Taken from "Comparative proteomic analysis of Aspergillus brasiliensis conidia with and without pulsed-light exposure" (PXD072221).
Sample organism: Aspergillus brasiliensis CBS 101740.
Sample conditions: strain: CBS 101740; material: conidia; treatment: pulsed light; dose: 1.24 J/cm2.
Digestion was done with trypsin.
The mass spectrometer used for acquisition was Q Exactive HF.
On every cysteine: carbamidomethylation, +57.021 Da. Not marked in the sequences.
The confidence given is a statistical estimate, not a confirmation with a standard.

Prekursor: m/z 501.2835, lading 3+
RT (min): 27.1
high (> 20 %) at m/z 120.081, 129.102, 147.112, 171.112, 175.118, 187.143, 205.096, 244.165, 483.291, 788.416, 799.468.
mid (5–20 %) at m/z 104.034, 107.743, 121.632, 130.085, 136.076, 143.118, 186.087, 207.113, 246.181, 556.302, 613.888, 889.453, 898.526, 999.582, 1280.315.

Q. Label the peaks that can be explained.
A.
imm(F) 120.081
y1-H2O 129.102
y2 244.165
y8 799.468
b2 171.112
y5 483.291
y1 147.112
internal GF 205.096
a2 143.118
internal GQ 186.087
y10 999.582
y1-NH3 130.085
y9 898.526

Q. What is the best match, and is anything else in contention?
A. LGFGQTVSTKPAAPK
Posterior probability: 0.99